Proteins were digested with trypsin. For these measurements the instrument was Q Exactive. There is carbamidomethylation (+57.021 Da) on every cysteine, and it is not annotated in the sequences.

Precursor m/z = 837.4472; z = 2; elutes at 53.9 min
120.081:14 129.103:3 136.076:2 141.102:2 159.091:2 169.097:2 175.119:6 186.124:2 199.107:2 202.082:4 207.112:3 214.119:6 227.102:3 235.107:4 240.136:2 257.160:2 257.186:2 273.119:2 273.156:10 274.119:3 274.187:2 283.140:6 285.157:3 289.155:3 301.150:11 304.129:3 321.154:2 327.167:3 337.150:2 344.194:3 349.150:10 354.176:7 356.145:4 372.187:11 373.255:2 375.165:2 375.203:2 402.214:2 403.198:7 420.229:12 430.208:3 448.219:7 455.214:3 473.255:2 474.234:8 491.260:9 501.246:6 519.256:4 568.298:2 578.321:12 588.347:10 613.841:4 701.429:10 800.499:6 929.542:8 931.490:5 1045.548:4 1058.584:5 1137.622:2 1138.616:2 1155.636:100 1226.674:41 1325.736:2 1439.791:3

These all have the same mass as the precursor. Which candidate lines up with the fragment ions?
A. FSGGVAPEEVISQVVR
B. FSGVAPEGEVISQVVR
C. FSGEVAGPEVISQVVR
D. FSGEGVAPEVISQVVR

A, FSGGVAPEEVISQVVR.

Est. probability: 99%
Annotation:
ion	m/z
y1	175.119
y2	274.187
y3	373.255
y5	588.347
y6	701.429
y7	800.499
y8	929.542
y9	1058.584
y10	1155.636
y10 2+	578.321
y11	1226.674
y11 2+	613.841
y12	1325.736
y14	1439.791
b2	235.107
b4	349.150
b5	448.219
b6	519.256
y2-NH3	257.160
y10-H2O	1137.622
y10-NH3	1138.616
b3-H2O	274.119
b5-H2O	430.208
b6-H2O	501.246
a2	207.112
a4	321.154
a6	491.260
internal AP-CO	141.102
internal AP	169.097
internal PE-CO	199.107
internal SGG	202.082
internal GGV	214.119
internal PE	227.102
internal GGVA	285.157
internal SGGV	301.150
internal PEE	356.145
internal PEEV	455.214
internal PEEVI	568.298
imm(F)	120.081